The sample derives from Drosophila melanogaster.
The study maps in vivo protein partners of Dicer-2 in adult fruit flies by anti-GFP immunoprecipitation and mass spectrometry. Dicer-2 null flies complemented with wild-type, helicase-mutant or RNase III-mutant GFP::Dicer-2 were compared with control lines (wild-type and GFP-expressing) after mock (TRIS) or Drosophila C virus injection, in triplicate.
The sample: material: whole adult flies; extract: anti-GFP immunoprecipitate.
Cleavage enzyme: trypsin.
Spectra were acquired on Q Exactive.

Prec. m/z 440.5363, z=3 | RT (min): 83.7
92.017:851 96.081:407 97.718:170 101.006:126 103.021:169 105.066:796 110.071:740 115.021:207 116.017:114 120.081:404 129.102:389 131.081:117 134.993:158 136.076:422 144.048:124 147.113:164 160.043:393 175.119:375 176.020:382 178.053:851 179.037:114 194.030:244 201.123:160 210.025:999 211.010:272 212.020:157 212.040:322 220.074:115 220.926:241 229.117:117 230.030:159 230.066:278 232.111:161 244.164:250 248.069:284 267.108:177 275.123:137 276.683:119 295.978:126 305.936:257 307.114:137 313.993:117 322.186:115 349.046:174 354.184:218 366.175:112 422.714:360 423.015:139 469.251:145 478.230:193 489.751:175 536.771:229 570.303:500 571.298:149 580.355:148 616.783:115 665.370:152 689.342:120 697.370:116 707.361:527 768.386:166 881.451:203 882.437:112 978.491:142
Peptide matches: {"SC[Carbamidomethyl]VEHHTFFR": "99%"}
Modifications: carbamidomethylation on C2
Monoisotopic mass: 1318.5877 Da
Precursor mass error: -0.5 ppm
Bond coverage: 8 of 9
Stretches of unproven order: V3-E4
Fragment annotation:
110.071,immonium H
120.081,immonium F
175.119,y1
220.074,a2
248.069,b2
322.186,y2
354.184,y5^2
366.175,int. VEH
422.714,y6^2
469.251,y3
478.230,y7-H2O^2
536.771,y8^2
570.303,y4
616.783,y9^2
707.361,y5